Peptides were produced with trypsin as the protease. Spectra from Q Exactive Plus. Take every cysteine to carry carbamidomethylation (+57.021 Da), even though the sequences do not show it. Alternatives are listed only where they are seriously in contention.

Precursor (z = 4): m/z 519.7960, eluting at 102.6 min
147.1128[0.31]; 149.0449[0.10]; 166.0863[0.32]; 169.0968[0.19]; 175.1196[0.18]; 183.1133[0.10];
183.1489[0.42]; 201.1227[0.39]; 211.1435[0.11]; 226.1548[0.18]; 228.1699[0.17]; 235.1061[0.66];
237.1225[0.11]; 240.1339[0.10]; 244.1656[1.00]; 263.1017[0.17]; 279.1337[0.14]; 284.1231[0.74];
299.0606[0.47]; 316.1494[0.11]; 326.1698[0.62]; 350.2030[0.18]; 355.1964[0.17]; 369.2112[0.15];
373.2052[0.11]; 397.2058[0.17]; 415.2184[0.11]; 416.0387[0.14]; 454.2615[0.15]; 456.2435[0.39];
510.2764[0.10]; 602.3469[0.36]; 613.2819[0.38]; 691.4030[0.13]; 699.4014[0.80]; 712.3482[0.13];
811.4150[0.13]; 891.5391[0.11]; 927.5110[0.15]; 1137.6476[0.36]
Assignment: PADITDVVKPIDLPTKEPK
Estimated confidence: firm, 99%
Mods: none; Mass error: +1.7 ppm; Explained intensity: 71%; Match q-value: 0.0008; Residues whose order the peaks leave open: P1-A2, T5-D6, P10-I11, D12-L13, T15-K16
Fragment assignments: {"y2": 244.1656, "y6": 699.4014, "b3": 284.1231, "int. PID": 326.1698, "int. PI-CO": 183.1489, "int. PTKE": 456.2435, "b6": 613.2819, "y10": 1137.6476, "y5": 602.3469, "y1": 147.1128, "b2": 169.0968, "y6^2+": 350.2030, "y2-H2O": 226.1548, "b4": 397.2058, "y3-H2O": 355.1964, "int. VK": 228.1699, "int. KPID": 454.2615, "y8": 927.5110, "a4": 369.2112, "b7": 712.3482, "b8": 811.4150, "int. PI": 211.1435, "int. TDV": 316.1494, "int. TDVV": 415.2184, "y3": 373.2052, "b10-NH3^2+": 510.2764}